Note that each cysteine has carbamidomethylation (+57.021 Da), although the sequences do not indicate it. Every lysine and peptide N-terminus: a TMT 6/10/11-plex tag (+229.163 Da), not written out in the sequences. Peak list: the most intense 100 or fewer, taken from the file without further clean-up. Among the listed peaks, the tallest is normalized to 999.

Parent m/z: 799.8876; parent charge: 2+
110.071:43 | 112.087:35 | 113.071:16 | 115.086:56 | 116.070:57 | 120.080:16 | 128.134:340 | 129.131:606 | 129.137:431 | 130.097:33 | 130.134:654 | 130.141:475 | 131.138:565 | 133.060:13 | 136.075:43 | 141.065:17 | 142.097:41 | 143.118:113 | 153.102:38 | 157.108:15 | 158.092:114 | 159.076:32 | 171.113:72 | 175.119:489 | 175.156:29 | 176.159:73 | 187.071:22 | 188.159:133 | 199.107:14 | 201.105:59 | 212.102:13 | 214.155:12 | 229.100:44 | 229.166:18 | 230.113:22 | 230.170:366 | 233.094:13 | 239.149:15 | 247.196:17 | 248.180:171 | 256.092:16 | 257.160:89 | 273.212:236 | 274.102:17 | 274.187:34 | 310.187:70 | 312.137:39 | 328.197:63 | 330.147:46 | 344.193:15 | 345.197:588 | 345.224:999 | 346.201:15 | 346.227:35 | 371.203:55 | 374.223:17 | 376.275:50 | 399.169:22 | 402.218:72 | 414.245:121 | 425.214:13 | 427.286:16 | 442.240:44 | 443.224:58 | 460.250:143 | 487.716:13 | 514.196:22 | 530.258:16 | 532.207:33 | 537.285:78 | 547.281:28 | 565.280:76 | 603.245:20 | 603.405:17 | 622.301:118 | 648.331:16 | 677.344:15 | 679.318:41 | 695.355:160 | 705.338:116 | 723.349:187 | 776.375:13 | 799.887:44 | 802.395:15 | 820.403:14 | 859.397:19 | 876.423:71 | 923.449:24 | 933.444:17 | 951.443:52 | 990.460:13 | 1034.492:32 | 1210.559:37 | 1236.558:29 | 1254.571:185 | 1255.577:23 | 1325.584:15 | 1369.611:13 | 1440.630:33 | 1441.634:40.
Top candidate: N[+0.9840]GYGTPMTSN[+0.9840]AVR
Match confidence: secure, 99%
Modified residues: deamidation on N1 and deamidation on N10
Monoisotopic mass: 1597.7609 Da
Source protein: Junctional adhesion molecule A (F11R, Q9Y624)
Organism: Homo sapiens
Observed mass: 1597.761 Da
Stretches of unproven order: none
Fragment matches:
  175.119 y1 +R
  274.187 y2 +V
  345.224 y3 +A
  460.250 y4 +N[+0.9840]
  547.281 y5 +S
  648.331 y6 +T
  876.423 y8 +PM
  1034.492 y10 +GT
  345.197 b1 +N[+0.9840]
  402.218 b2 +G
  565.280 b3 +Y
  622.301 b4 +G
  723.349 b5 +T
  820.403 b6 +P
  951.443 b7 +M
  1325.584 b11
  157.108 y1-H2O
  158.092 y1-NH3
  257.160 y2-NH3
  328.197 y3-NH3
  442.240 y4-H2O
  443.224 y4-NH3
  530.258 y5-NH3
  859.397 y8-NH3
  705.338 b5-H2O
  802.395 b6-H2O
  374.223 a2
  537.285 a3
  695.355 a5
  923.449 a7
  799.887 precursor++
  141.065 GT-H2O internal
  143.118 AV-CO internal
  159.076 GT internal
  171.113 AV internal
  187.071 N[+0.9840]A internal
  199.107 TP internal
  201.105 PM-CO internal
  229.100 PM internal
  233.094 MT internal
  256.092 SN[+0.9840]A-H2O internal
  274.102 SN[+0.9840]A internal
  312.137 TPM-H2O internal
  330.147 TPM internal
  532.207 PMTSN[+0.9840] internal
  603.245 PMTSN[+0.9840]A internal
  112.087 imm. R-NH3
  136.075 imm. Y
  230.170 cleaved tag
  128.134 reporter ion
  129.131 reporter ion
  129.137 reporter ion
  130.134 reporter ion
  130.141 reporter ion
  131.138 reporter ion
  346.201 b1 isotope
  346.227 y3 isotope

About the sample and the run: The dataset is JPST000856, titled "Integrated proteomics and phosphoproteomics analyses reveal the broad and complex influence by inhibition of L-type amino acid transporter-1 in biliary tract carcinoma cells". In terms of species, the sample is from Homo sapiens. Sample conditions: strain: KKU-100; material: biliary tract cancer cells; extract: whole proteome. Protease: trypsin. The instrument used was Q Exactive.